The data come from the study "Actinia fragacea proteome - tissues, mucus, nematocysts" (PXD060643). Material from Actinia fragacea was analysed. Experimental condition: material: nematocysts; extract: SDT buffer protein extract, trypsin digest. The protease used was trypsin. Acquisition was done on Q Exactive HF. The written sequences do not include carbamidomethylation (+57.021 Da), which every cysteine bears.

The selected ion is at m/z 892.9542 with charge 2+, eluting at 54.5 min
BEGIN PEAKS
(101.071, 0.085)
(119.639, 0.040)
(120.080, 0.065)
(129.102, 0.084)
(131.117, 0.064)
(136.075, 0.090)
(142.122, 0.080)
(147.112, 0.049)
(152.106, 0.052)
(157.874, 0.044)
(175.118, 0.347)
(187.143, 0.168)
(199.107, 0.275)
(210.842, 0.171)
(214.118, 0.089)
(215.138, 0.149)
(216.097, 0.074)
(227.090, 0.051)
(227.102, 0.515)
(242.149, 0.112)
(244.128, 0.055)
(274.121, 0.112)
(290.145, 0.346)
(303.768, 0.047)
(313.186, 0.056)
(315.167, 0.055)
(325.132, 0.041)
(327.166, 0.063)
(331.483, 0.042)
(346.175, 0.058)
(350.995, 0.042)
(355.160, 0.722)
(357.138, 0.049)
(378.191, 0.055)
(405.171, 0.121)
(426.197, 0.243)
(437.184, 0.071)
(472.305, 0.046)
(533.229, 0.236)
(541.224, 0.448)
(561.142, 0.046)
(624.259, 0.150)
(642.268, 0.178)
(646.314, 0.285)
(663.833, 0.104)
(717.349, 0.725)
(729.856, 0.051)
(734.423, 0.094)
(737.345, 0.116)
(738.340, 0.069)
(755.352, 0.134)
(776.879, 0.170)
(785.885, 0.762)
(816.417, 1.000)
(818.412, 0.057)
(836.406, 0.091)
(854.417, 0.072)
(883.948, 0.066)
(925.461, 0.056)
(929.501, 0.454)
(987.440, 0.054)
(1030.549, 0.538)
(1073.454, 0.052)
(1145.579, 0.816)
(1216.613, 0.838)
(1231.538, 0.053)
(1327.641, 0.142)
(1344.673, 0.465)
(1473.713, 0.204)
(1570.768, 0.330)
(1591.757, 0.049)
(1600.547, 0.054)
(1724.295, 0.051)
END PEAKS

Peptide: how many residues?
It has 16 residues.

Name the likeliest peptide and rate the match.
LTPEQADTIVALQDDR (high, 99%)

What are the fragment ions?
101.071 = immonium Q, 175.118 = y1, 187.143 = a2, 199.107 = int(TP), 215.138 = b2, 227.102 = int(PE), 242.149 = int(LQ), 290.145 = y2, 313.186 = int(ALQ), 355.160 = int(PEQ), 405.171 = y3, 426.197 = int(PEQA), 533.229 = y4, 541.224 = int(PEQAD), 642.268 = int(PEQADT), 646.314 = y5, 663.833 = y12-H2O++, 717.349 = y6, 737.345 = b7-H2O, 755.352 = b7, 776.879 = y14-H2O++, 785.885 = y14++, 816.417 = y7, 836.406 = y15++, 883.948 = precursor-H2O++, 929.501 = y8, 1030.549 = y9, 1145.579 = y10, 1216.613 = y11, 1327.641 = y12-NH3, 1344.673 = y12, 1473.713 = y13, 1570.768 = y14

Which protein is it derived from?
Myosin light chain 3, skeletal muscle isoform-like (LOC116306322, A0A6P8IYH4, Actinia tenebrosa), residues 114 to 129.

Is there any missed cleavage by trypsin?
There are none.